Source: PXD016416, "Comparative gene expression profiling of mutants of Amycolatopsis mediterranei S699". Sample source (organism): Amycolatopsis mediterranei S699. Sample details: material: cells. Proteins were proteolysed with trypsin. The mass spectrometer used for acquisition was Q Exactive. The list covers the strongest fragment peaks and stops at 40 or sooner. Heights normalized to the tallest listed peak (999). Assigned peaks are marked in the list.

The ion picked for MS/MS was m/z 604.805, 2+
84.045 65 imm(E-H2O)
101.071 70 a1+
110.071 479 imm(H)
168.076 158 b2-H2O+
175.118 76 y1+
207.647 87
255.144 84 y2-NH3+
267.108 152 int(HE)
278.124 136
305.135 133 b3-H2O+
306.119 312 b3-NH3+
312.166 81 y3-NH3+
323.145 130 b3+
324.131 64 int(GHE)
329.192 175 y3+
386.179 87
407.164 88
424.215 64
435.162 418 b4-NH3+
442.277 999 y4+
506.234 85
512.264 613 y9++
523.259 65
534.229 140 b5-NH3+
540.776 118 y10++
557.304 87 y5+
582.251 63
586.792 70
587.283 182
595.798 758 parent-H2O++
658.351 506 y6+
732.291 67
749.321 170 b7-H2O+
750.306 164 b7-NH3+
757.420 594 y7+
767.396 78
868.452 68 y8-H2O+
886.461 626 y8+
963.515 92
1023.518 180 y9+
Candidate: QGHEVTDIGPR 99%
Modifications: none
Chemical formula: C50H81N17O18
Intensity explained: 86%
Bonds covered: 9 of 10
Protein: Ribose-5-phosphate isomerase B (RAM_34950, A0A9R0UC65)
Location: 25-35
Species: Amycolatopsis mediterranei
Stretches of unproven order: G9-P10